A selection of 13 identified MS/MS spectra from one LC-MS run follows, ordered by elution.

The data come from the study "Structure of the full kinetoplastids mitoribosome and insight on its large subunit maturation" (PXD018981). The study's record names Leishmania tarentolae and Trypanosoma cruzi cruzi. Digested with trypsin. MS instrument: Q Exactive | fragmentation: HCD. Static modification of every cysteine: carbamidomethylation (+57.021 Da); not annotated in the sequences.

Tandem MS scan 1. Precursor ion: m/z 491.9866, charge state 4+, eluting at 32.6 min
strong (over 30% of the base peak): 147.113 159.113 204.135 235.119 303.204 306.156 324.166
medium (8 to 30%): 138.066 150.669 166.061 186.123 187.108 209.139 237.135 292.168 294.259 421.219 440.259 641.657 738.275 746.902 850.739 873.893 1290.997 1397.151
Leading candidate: SVHPPSSSTERCEAHVGK - 90%
Error: +0.1 ppm
Organism: Leishmania tarentolae
Peak identities: b3 324.17, b3-H2O 306.16, a2 159.11, y2 204.14, y3 303.20, y1 147.11, internal-HP 235.12, internal-VH 237.14, b2 187.11, b4 421.22, y2-H2O 186.12, internal-VH-CO 209.14, y4 440.26

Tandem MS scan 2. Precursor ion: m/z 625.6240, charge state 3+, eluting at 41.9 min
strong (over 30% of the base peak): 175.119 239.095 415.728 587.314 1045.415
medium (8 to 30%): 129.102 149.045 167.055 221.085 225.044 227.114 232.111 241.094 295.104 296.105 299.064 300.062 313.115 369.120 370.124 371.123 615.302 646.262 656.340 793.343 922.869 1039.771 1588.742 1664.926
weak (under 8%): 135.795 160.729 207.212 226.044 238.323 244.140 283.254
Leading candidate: CVDRDFHDSRPVSER - 90%
Error: +0.7 ppm
Organism: Leishmania tarentolae
Peak identities: b8 1045.42, y7(2+) 415.73, y1 175.12, y5 587.31, a2 232.11, b5 646.26, y10(2+) 615.30, internal-SR 244.14

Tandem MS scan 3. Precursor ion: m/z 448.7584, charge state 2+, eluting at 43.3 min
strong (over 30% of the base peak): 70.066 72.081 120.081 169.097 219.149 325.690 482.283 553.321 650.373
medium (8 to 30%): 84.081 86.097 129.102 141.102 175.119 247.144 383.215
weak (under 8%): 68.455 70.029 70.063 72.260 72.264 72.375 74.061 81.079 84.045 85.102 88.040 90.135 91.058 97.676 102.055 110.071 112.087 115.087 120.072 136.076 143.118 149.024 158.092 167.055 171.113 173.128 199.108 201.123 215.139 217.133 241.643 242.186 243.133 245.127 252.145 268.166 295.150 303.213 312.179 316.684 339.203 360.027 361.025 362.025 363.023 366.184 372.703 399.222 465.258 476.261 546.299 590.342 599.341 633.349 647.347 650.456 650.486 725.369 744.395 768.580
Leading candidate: VFPAVAHR - 99%
Error: -0.6 ppm
Peak identities: imm(P) 70.07, a2 219.15, y6 650.37, imm(F) 120.08, y6(2+) 325.69, imm(V) 72.08, y4 482.28, internal-PA 169.10, y5 553.32, internal-PA-CO 141.10, y1 175.12, y3 383.22, b2 247.14, internal-AV-CO 143.12, internal-PAV 268.17, y2 312.18, imm(H) 110.07, y7(2+) 399.22, internal-AV 171.11, y6-NH3 633.35, internal-PAVAH 476.26, imm(R-NH3) 112.09, internal-FP 245.13, internal-PAVA 339.20, y2-NH3 295.15, y3-NH3 366.18, y4(2+) 241.64, internal-FP-CO 217.13, y4-NH3 465.26, y1-NH3 158.09
Apparently also in the isolation window: KLELDPTNEKR (3+), giving b2 242.19, y2 303.21, y4 546.30, b5 599.34, y5 647.35, y6 744.40

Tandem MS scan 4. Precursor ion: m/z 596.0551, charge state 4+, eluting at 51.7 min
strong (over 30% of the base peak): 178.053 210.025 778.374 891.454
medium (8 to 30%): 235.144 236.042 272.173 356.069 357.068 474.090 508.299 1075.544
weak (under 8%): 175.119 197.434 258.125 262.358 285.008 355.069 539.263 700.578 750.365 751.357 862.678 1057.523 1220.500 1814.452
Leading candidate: VYTREELPSHTADQSAAPRPR - 90%
Error: +1.2 ppm
Organism: Leishmania tarentolae
Peak identities: b6 778.37, b7 891.45, b9 1075.54, a2 235.14, y4-NH3 508.30, y2 272.17, b13(2+) 750.37, b9-H2O 1057.52, y1 175.12

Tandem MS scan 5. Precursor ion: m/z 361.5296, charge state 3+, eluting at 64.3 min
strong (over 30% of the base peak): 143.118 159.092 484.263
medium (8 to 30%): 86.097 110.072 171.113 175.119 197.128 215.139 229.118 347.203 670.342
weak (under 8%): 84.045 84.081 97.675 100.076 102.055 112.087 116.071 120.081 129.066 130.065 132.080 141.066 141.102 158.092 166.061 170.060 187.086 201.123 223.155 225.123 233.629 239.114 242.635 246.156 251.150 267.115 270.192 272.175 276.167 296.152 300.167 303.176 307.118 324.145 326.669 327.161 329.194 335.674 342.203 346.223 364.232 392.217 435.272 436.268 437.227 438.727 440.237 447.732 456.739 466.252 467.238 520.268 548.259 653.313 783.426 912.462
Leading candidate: AVELWHTAR - 99%
Error: +0.1 ppm
Peak identities: a2 143.12, imm(W) 159.09, y4 484.26, y3 347.20, imm(H) 110.07, imm(L/I) 86.10, y5 670.34, b2 171.11, y1 175.12, internal-VE 229.12, y4(2+) 242.64, y2 246.16, y5(2+) 335.67, y7-H2O(2+) 447.73, internal-VE-CO 201.12, imm(E) 102.06, y5-NH3(2+) 327.16, internal-WH 324.15, y6 783.43, y4-H2O 466.25, y4-NH3 467.24, y4-H2O(2+) 233.63, internal-HT 239.11, y6(2+) 392.22, imm(E-H2O) 84.05, y3-H2O 329.19, imm(R-NH3) 112.09, y1-NH3 158.09, y7(2+) 456.74, y5-H2O(2+) 326.67, internal-VEL 342.20, internal-WH-CO 296.15, y5-NH3 653.31, internal-LWH 437.23, y7 912.46

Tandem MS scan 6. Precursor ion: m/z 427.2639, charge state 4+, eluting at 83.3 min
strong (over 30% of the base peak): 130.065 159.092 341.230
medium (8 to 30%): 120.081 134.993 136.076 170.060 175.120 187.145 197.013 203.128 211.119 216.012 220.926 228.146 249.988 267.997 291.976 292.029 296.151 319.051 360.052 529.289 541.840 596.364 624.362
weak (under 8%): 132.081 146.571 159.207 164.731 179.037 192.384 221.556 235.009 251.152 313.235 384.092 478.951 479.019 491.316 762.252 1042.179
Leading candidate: ARLPWTLQARPLRK - 90%
Error: +0.1 ppm
Organism: Leishmania tarentolae
Peak identities: b3 341.23, imm(W) 159.09, b2 228.15, b2-NH3 211.12, y9(2+) 541.84, b5 624.36, a5 596.36, a3 313.24, y8(2+) 491.32

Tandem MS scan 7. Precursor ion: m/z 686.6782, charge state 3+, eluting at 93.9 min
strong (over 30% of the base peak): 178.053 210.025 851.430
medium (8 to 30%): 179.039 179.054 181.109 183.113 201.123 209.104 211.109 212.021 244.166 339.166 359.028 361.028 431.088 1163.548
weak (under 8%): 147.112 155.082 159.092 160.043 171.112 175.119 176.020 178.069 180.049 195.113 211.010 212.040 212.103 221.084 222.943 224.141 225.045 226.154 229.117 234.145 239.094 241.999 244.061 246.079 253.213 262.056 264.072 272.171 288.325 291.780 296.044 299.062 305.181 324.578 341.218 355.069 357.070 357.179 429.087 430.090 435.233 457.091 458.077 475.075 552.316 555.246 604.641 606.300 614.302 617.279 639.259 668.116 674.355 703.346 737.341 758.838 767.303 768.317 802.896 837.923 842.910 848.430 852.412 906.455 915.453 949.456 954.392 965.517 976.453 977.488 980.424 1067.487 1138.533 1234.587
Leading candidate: EVQPGVNRVVQDMGNPYR - 90%
Error: +0.7 ppm
Organism: Leishmania tarentolae
Peak identities: y15(2+) 851.43, a2 201.12, b2-H2O 211.11, b3-H2O 339.17, y6 737.34, y5 606.30, b16-NH3(2+) 852.41, y8 980.42, y1 175.12, y16(2+) 915.45, b3 357.18, y14(2+) 802.90, b2 229.12, y3 435.23, y15-NH3(2+) 842.91, y16-H2O(2+) 906.46

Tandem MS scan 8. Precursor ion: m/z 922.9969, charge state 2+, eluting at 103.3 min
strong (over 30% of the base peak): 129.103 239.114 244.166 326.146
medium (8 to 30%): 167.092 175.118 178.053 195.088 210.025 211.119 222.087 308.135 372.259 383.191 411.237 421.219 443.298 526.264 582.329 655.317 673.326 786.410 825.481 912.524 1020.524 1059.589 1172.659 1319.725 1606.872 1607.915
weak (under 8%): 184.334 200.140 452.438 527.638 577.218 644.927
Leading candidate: THSLSFLFSPAVDAKPK - 99%
Error: -2.2 ppm
Organism: Leishmania tarentolae
Peak identities: b2 239.11, y1-H2O 129.10, y2 244.17, b3 326.15, b3-H2O 308.14, b9 1020.52, y10 1059.59, b7 786.41, y15 1606.87, b4-H2O 421.22, y11 1172.66, a2 211.12, b6-H2O 655.32, y8 825.48, internal-PAVDAK 582.33, y4 443.30, y9 912.52, b6 673.33, y12 1319.73, b5 526.26, internal-PAVD 383.19, y3 372.26, internal-AK 200.14

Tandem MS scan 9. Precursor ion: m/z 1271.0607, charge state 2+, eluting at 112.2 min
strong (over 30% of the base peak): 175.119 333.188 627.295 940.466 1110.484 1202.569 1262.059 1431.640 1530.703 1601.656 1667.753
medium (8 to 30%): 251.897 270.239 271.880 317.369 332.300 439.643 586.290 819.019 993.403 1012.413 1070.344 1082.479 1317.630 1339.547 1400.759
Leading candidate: GTGLWDEDHVNDFDANKYMSAR - 90%
Error: +1.7 ppm
Organism: Leishmania tarentolae
Peak identities: y8 940.47, y12 1431.64, y13 1530.70, y14 1667.75, y10 1202.57, b10 1110.48, y3 333.19, y5 627.30, y1 175.12, p-H2O(2+) 1262.06, b14 1601.66, b9-H2O 993.40, b12 1339.55

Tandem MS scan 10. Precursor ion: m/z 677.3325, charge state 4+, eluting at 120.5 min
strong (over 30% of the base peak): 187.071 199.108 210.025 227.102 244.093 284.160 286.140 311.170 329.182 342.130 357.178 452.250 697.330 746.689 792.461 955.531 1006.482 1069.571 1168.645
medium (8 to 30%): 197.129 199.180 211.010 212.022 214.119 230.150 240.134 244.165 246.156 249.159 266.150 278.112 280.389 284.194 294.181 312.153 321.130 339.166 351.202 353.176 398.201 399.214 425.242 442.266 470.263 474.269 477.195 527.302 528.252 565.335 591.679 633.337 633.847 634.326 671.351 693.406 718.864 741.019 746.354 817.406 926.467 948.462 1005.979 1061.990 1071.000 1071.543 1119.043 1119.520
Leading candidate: ADGLLPEDYVYEDRVYDRTAAFK - 90%
Error: +1.3 ppm
Organism: Leishmania tarentolae
Peak identities: b3 244.09, b4 357.18, a4 329.18, y16(2+)+i 1006.48, b5-H2O 452.25, internal-PED 342.13, y18(3+)+i 746.69, b2 187.07, internal-DGL 286.14, a5 442.27, y16(2+) 1005.98, b5 470.26, b4-H2O 339.17, y13(2+) 817.41, y2 294.18, y18(3+) 746.35, y11(2+) 671.35, y15(2+) 948.46, y18(2+) 1119.04, y6 693.41, y17-NH3(2+) 1061.99
Apparently also in the isolation window: SPVNYNLLTGFK (2+), giving b3 284.16, y3 351.20, b4 398.20, y5 565.34, y7 792.46, y8 955.53, y9 1069.57, y10 1168.65

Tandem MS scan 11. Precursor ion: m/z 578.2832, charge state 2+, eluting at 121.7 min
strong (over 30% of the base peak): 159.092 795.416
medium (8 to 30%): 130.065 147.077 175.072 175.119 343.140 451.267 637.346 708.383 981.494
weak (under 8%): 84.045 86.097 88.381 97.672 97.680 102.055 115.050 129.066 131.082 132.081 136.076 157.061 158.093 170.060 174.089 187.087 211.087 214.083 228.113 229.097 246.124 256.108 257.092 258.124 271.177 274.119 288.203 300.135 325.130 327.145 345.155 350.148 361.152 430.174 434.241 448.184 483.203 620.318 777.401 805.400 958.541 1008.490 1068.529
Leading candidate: SSWSAWYLR - 99%
Error: +0.8 ppm
Organism: Leishmania tarentolae
Peak identities: imm(W) 159.09, y6 795.42, y5 708.38, y4 637.35, a2 147.08, y1 175.12, y7 981.49, y3 451.27, b2 175.07, b3-H2O 343.14, internal-SW 274.12, y2 288.20, internal-SW-CO 246.12, internal-SW-H2O 256.11, internal-WSA-H2O 327.15, internal-WSA 345.16, y3-NH3 434.24, y2-NH3 271.18, b4-H2O 430.17, b3 361.15, b2-H2O 157.06, y6-H2O 777.40, imm(L/I) 86.10, internal-WY 350.15, internal-AW 258.12, y4-NH3 620.32, y1-NH3 158.09, y8 1068.53, imm(Y) 136.08, b4 448.18

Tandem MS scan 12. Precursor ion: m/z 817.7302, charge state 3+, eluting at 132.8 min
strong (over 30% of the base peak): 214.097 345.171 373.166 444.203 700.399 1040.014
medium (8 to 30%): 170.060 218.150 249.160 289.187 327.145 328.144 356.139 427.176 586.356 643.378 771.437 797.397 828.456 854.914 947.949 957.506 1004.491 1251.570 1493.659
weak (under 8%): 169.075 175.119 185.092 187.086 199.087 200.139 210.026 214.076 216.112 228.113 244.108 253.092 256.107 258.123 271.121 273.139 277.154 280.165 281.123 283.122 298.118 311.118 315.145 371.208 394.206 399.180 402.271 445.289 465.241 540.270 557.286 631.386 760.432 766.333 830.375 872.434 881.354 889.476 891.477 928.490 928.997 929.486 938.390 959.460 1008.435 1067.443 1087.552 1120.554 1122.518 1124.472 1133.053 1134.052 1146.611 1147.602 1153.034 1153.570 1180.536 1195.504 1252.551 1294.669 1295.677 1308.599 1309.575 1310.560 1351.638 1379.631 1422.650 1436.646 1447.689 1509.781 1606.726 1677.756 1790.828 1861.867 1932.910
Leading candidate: WWALWDTRESYEGAGGPSLAAK - 99%
Error: +1.3 ppm
Organism: Leishmania tarentolae
Peak identities: a2 345.17, b2 373.17, b3 444.20, y8 700.40, y20(2+) 1040.01, y10 828.46, y2 218.15, y3 289.19, y16(2+) 797.40, y18(2+) 947.95, y19(2+) 1004.49, y6 586.36, y7 643.38, y11 957.51, y17(2+) 854.91, y9 771.44, internal-WA 258.12, y4 402.27, b4 557.29, internal-WAL 371.21, y2-H2O 200.14, y12 1120.55, y21(2+) 1133.05, b21(2+) 1153.03, internal-PS 185.09
Apparently also in the isolation window: LYSETPLHDVFSGLEESVAKAR (3+), giving y1 175.12, b2 277.15, y4 445.29, y6 631.39, y7 760.43, y8 889.48, y11 1146.61

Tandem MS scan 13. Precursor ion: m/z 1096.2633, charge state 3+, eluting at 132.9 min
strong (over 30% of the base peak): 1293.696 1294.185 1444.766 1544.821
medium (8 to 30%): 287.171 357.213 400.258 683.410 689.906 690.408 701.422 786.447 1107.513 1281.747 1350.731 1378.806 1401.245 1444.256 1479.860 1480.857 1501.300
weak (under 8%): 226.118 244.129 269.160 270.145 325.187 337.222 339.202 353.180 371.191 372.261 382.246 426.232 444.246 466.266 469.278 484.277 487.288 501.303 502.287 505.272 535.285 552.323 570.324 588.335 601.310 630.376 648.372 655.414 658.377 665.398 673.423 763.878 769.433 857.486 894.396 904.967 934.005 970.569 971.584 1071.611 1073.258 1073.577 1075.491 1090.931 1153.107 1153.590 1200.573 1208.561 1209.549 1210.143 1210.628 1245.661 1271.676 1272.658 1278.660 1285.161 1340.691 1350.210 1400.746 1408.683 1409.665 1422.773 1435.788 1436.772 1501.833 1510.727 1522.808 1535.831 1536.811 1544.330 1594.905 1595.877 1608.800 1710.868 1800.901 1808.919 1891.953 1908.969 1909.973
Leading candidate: AKSISTLPALFYERDDTPPLTLAPALTQTR - 99%
Error: +2.2 ppm
Organism: Leishmania tarentolae
Peak identities: y23(2+) 1293.70, y7 786.45, b7 701.42, y14+i 1480.86, y14 1479.86, b3 287.17, y25(2+)+i 1401.25, y13(2+)+i 690.41, y13 1378.81, b7-H2O 683.41, y26(2+) 1444.26, y13(2+) 689.91, b4 400.26, y12 1281.75, b3-H2O 269.16, y8 857.49, y28(2+) 1544.33, y25(2+) 1400.75, y10 1071.61, b17+i 1909.97, y9 970.57, a4 372.26, b6 588.34, b5 487.29, a7 673.42, y24(2+) 1350.21, b6-H2O 570.32, y15 1594.91, b17 1908.97, b4-H2O 382.25, b17-NH3 1891.95, y20(2+) 1153.11, b3-NH3 270.15, internal-LTQT 444.25, b5-H2O 469.28, y7-NH3 769.43, y28-NH3(2+) 1535.83, y4 505.27, y23-NH3(2+) 1285.16